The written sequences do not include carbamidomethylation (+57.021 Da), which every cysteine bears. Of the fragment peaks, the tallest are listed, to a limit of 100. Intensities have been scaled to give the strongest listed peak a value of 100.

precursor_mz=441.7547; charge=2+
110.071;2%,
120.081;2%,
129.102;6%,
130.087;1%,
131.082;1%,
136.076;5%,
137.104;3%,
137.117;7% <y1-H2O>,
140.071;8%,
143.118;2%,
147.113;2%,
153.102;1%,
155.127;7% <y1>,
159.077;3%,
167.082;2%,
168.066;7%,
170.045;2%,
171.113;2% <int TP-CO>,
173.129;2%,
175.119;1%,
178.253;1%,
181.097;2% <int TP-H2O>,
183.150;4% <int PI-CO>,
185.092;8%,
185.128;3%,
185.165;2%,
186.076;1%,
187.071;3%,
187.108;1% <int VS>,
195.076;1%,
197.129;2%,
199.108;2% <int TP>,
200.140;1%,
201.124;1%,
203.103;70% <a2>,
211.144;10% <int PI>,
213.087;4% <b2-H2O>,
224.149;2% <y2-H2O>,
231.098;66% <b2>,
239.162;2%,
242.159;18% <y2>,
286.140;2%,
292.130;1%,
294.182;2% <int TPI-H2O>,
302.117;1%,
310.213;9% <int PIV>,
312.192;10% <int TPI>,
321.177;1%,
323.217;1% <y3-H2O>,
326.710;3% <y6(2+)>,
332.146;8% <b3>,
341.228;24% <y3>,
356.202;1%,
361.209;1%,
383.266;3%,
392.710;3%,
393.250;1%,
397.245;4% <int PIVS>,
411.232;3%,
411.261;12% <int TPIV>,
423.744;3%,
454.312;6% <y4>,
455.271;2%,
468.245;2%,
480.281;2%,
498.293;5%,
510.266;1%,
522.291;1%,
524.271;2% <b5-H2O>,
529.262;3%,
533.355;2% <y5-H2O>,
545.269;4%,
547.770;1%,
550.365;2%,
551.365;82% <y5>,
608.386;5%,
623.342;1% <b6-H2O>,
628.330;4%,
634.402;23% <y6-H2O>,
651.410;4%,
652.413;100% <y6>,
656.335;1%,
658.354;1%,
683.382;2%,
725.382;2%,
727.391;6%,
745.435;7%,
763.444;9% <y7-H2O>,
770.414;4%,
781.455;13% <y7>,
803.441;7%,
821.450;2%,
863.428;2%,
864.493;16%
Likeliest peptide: TETPIVSK[Label:13C(6)15N(2)]
Est. probability: 99%
Modifications: a heavy SILAC label on K8; Molecular formula: C32[13C]6H67N7[15N]2O14; Calculated monoisotopic mass: 881.4949 Da; Share of listed intensity explained: 73%; Bond coverage: 7 of 7; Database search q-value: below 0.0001; Protein match: Vesicle-associated membrane protein-associated protein B/C (VAPB, O95292); Protein positions: 148-155; Measured neutral mass: 881.495 Da; Residues whose order the peaks leave open: none

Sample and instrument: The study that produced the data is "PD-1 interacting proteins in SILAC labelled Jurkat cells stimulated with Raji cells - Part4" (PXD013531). The sample was taken from Homo sapiens. Experimental condition: strain: Jurkat T cells with heavy-labelled Raji B cells; material: PD-1-OST affinity-purified complexes from cell lysate; extract: Strep-Tactin affinity purification. Proteins were subjected to digestion with trypsin. Data acquired on Orbitrap Fusion Lumos. Fragment m/z values are singly charged equivalents where a charge could be assigned, and as recorded otherwise.